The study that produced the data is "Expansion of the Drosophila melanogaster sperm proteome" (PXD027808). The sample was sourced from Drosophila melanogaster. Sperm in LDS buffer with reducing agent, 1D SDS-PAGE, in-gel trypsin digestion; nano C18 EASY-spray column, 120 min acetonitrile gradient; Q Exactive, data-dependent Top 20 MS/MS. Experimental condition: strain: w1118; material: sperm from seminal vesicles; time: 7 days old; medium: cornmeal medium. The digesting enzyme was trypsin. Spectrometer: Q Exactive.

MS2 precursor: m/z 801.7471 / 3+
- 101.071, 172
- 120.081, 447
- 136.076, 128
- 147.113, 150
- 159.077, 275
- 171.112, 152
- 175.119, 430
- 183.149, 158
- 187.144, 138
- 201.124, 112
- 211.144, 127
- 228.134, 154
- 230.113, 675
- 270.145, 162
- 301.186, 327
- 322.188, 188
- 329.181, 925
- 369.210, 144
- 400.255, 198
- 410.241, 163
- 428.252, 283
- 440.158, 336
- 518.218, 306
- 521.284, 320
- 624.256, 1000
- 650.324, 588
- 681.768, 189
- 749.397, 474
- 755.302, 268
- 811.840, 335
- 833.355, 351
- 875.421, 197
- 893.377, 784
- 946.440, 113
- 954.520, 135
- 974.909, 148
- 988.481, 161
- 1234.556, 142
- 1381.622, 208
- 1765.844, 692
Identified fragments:
175.119,y1
322.188,y2
521.284,y4
650.324,y5
749.397,y6
1765.844,y15
159.077,b2
230.113,b3
329.181,b4
428.252,b5
410.241,b5-H2O
301.186,a4
400.255,a5
171.112,int AV
183.149,int PL-CO
211.144,int PL
228.134,int QV
101.071,imm Q
120.081,imm F
Possible peptides:
* TGAVVPLPTSVFNDQQVEQAFR	confident, 99%
PTMs: none; Chemical formula: C107H167N29O34; Calculated mass: 2402.2230 Da; Matched intensity: 55%; Cleavages seen: 10 of 21; Protein match: Fatty acid synthase (FASN1, B7Z001); Residues whose order the peaks leave open: T1-G2, P6-L7, P8-Q16, Q19-A20